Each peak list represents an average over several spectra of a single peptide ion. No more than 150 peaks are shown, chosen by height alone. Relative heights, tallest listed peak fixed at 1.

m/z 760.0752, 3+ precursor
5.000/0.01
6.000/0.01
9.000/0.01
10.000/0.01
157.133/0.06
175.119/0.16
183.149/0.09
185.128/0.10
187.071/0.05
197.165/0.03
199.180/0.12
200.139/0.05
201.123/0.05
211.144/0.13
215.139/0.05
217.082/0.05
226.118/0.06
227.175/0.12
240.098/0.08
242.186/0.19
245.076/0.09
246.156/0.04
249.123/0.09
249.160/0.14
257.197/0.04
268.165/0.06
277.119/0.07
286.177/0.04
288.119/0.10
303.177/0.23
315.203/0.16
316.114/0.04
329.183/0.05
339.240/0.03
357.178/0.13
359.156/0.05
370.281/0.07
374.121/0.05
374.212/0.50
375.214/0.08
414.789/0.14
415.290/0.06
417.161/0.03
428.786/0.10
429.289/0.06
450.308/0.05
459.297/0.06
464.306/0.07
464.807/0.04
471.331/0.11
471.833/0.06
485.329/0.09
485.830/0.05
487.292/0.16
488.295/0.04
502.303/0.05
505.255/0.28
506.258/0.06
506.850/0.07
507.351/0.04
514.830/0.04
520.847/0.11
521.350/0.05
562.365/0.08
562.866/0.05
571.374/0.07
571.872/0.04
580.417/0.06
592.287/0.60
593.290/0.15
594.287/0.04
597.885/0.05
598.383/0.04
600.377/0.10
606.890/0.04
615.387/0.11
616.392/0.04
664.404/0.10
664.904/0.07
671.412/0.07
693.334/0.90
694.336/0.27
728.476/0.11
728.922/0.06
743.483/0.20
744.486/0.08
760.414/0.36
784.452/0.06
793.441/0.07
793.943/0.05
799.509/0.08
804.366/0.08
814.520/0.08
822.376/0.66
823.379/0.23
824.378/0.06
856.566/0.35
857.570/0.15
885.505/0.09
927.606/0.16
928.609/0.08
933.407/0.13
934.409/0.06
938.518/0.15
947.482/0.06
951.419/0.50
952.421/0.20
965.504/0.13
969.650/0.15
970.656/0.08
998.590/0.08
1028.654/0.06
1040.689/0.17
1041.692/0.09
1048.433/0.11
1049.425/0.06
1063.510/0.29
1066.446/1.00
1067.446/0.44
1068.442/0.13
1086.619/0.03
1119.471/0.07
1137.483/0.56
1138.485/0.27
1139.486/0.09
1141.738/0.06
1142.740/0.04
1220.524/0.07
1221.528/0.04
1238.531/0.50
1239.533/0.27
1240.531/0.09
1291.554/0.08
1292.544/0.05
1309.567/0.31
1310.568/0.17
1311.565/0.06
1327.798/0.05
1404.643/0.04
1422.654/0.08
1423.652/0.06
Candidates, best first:
  LKKPLYILATADEETSMAGAR (confidence 99%)
Modifications: none | Formula: C100H168N26O32S | Theoretical neutral mass: 2277.2039 Da | Share of listed intensity explained: 80% | Source protein: Acetylornithine deacetylase (argE, P23908) | Position in protein: 132-152
Peak assignments:
y1 175.119
y2 246.156
y3 303.177
y4 374.212
y5 505.255
y6 592.287
y7 693.334
y8 822.376
y9 951.419
y10 1066.446
y11 1137.483
y12 1238.531
y13 1309.567
y14 1422.654
b2 242.186
b3 370.281
b5 580.417
b6 743.483
b7 856.566
b7 2+ 428.786
b8 969.650
b8 2+ 485.329
b9 1040.689
b9 2+ 520.847
b10 1141.738
b10 2+ 571.374
b11 2+ 606.890
b12 1327.798
b12 2+ 664.404
b13 2+ 728.922
b14 2+ 793.441
y8-H2O 804.366
y9-H2O 933.407
y10-H2O 1048.433
y11-H2O 1119.471
y12-H2O 1220.524
y13-H2O 1291.554
y14-H2O 1404.643
b4-NH3 450.308
b10-H2O 2+ 562.365
b11-H2O 2+ 597.885
LA-CO internal 157.133
PL-CO internal 183.149
LA internal 185.128
AD internal 187.071
IL-CO internal 199.180
PL internal 211.144
DE-CO internal 217.082
IL internal 227.175
DE internal 245.076
KK internal 257.197
LAT-H2O internal 268.165
LAT internal 286.177
TAD internal 288.119
ADE internal 316.114
KPL internal 339.240
ATAD internal 359.156
DEE internal 374.121
TADE internal 417.161
PLYI internal 487.292
KPLY internal 502.303
PLYIL internal 600.377
PLYILA internal 671.412
y4 isotope 375.214
b7 2+ isotope 429.289
b8 2+ isotope 485.830
PLYI internal isotope 488.295
y5 isotope 506.258
b9 2+ isotope 521.350
b10-H2O 2+ isotope 562.866
b10 2+ isotope 571.872
y6 isotope 593.290
y6 2nd isotope 594.287
b11-H2O 2+ isotope 598.383
b12 2+ isotope 664.904
y7 isotope 694.336
b6 isotope 744.486
b14 2+ isotope 793.943
y8 isotope 823.379
y8 2nd isotope 824.378
b7 isotope 857.570
y9-H2O isotope 934.409
y9 isotope 952.421
b8 isotope 970.656
b9 isotope 1041.692
y10-H2O isotope 1049.425
y10 isotope 1067.446
y10 2nd isotope 1068.442
y11 isotope 1138.485
y11 2nd isotope 1139.486
b10 isotope 1142.740
y12-H2O isotope 1221.528
y12 isotope 1239.533
y12 2nd isotope 1240.531
y13-H2O isotope 1292.544
y13 isotope 1310.568
y13 2nd isotope 1311.565
y14 isotope 1423.652

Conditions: Sample organism: Escherichia coli. Precursors were fragmented using HCD.